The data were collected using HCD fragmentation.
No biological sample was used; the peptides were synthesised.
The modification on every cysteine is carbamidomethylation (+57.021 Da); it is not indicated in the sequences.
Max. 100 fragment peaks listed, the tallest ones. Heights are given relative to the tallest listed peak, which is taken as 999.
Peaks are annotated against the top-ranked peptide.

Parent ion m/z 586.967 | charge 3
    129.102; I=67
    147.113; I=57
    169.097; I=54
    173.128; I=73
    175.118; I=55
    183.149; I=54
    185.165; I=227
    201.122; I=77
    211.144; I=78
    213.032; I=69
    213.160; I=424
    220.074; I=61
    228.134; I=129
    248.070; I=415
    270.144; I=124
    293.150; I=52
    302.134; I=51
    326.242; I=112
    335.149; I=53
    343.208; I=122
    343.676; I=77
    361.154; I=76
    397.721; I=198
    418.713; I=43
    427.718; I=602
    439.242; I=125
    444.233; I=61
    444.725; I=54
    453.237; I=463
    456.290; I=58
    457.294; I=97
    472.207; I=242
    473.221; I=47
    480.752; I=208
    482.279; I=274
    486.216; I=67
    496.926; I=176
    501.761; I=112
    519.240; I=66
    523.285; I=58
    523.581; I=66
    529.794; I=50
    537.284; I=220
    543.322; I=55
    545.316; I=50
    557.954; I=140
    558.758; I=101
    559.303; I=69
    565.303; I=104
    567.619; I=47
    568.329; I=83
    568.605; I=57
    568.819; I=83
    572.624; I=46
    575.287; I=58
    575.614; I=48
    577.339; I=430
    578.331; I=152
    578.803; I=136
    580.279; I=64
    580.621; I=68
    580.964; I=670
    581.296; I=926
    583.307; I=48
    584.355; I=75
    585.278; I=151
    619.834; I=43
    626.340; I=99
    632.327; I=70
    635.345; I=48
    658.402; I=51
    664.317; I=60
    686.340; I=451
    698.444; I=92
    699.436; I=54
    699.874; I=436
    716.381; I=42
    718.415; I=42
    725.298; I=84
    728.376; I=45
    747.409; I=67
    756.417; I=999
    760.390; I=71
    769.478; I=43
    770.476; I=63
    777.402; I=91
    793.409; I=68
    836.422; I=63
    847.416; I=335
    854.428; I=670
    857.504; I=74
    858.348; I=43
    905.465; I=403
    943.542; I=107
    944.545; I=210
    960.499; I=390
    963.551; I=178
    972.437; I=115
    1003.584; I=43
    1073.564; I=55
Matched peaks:
m/z 169.097: int PA
m/z 175.118: y1
m/z 220.074: a2
m/z 248.070: b2
m/z 270.144: int PAT
m/z 293.150: y4++
m/z 335.149: y2
m/z 343.676: y5++
m/z 361.154: b3
m/z 418.713: y7-H2O++
m/z 427.718: y7++
m/z 444.233: b7-H2O++
m/z 444.725: b7-NH3++
m/z 453.237: b7++
m/z 472.207: y3
m/z 501.761: b8++
m/z 537.284: b9++
m/z 545.316: int FRLQ
m/z 557.954: y13+++
m/z 578.803: b10-H2O++
m/z 580.964: precursor-H2O+++
m/z 581.296: precursor-NH3+++
m/z 626.340: y10++
m/z 635.345: b11-H2O++
m/z 664.317: b5
m/z 686.340: y5
m/z 699.874: y11++
m/z 747.409: y12-H2O++
m/z 756.417: y12++
m/z 777.402: b6
m/z 854.428: y7
m/z 905.465: b7
m/z 1073.564: b9
ID: SCLFRLQPATLHCR
Match probability: 0.99
Chemical formula: C75H123N25O20S2
Calculated mass: 1757.8818 Da
Bonds covered: 13 of 13
Precursor neutral mass: 1757.879 Da
Order not fixed by the main ion series: none